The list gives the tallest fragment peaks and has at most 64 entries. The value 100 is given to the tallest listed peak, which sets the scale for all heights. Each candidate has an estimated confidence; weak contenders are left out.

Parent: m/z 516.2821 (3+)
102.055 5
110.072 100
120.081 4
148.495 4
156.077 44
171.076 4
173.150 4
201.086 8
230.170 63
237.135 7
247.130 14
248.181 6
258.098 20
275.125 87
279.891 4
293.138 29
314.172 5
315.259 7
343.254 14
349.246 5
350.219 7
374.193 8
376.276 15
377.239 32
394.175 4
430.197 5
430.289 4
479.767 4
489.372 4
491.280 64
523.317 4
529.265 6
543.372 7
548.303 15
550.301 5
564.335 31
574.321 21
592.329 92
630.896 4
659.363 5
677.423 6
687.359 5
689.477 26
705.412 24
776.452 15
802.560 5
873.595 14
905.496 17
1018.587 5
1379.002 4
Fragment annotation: 102.055 (imm(E)), 110.072 (imm(H)), 120.081 (imm(F)), 156.077 (y1), 201.086 (internal AE), 230.170 (tag ion), 237.135 (internal VH), 275.125 (y2-H2O), 293.138 (y2), 314.172 (internal LAE), 349.246 (a1), 350.219 (internal LVH), 374.193 (internal VHH), 377.239 (b1), 430.197 (y3), 491.280 (b2), 529.265 (y4), 564.335 (a3), 574.321 (b3-H2O), 592.329 (b3), 677.423 (a4), 705.412 (b4), 776.452 (b5), 905.496 (b6), 1018.587 (b7)
ID: [TMT6plex]-FNTLAELVHHH
How sure: confident
Runners-up: none close
Mods: a TMT 6/10/11-plex tag on the N-terminus
Molecular formula: C68[13C]4H108N19[15N]O18
Intensity explained: 77%
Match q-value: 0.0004
Protein's organism: Homo sapiens
Termini: one end was not made by the enzyme
Order not fixed by the main ion series: none

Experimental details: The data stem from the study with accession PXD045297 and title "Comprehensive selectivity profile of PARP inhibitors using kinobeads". The sample material stems from Homo sapiens. Kinobeads competition pull-down with PARP inhibitors (olaparib, talazoparib, niraparib) in a lysate mix of human cell lines and placenta, in a 9-point dose-response with TMT quantification. The aim is to find kinase off-targets of each inhibitor. The sample: material: lysate mix of HEK293, K-562, HepG2 cells and placenta; method: kinobeads pull-down, TMT labelled. Peptides were produced with trypsin as the protease.